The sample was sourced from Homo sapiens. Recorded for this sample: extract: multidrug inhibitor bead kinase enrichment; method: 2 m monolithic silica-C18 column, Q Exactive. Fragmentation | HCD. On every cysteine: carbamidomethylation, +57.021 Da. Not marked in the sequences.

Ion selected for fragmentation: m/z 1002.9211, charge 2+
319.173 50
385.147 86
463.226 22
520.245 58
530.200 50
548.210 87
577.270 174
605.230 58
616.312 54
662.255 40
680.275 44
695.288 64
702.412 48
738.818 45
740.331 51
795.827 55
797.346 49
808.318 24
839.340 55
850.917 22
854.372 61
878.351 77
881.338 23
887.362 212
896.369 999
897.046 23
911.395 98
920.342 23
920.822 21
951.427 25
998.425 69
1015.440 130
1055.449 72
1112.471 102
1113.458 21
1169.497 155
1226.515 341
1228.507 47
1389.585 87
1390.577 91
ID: GRSGSGGGYGGGSGGGGYSGGSGGR 90%
Calculated mass: 2003.8430 Da
Share of listed intensity explained: 69%
Bond coverage: 12 of 24
Observed mass: 2003.828 Da
Identified fragments: 577.270 y7; 740.331 y8 +Y; 797.346 y9 +G; 854.372 y10 +G; 911.395 y11 +G; 1055.449 y13 +SG; 1112.471 y14 +G; 1169.497 y15 +G; 1226.515 y16 +G; 1389.585 y17 +Y; 695.288 y17++; 896.369 y23++; 887.362 b23++; 878.351 b23-H2O++; 1390.577 y17 iso1